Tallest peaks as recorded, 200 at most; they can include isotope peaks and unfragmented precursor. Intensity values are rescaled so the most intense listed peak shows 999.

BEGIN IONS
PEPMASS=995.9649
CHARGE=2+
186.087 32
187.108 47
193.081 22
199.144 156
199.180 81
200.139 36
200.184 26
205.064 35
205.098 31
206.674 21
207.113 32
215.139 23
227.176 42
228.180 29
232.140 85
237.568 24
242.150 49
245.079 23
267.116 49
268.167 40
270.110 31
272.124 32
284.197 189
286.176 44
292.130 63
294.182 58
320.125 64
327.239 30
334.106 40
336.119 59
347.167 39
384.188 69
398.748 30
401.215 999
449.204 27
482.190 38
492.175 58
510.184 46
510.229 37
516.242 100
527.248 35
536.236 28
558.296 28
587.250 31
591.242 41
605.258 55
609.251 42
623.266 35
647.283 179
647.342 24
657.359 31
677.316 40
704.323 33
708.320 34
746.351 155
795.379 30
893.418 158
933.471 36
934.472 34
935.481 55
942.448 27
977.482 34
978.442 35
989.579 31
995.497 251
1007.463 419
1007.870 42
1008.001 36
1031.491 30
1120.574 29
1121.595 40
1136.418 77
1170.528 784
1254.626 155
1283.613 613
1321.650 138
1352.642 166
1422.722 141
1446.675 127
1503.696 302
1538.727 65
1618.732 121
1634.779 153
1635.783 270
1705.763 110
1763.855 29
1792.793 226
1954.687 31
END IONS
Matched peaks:
187.108 internal VS
199.144 b2
268.167 b3-H2O
286.176 b3
336.119 internal DGY
384.188 y3-NH3
401.215 y3
449.204 internal DGYL
516.242 y4
527.248 b6-H2O
647.283 y5
708.320 b7
746.351 y6
893.418 y7
1007.463 y8
1170.528 y9
1283.613 y10
1446.675 y11
1503.696 y12
1618.732 y13
1705.763 y14
1792.793 y15
Peptide call: VVSSDGYLYNFVMDPER
Chance of being right: 0.99
Chemical formula: C89H131N21O29S
Theoretical neutral mass: 1989.9142 Da
Mass error: +0.5 ppm
Share of listed intensity explained: 56%
Cleavages seen: 13 of 16
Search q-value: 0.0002
Taxon: Saccharomyces cerevisiae

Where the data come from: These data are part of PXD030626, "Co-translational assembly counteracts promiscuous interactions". Sample origin: Saccharomyces cerevisiae. Recorded for this sample: material: affinity pull-down eluate. Proteolysis was carried out with trypsin. The measurements were made on Orbitrap Fusion Lumos. Fragments with a clear isotope pattern were recalculated as singly charged ions.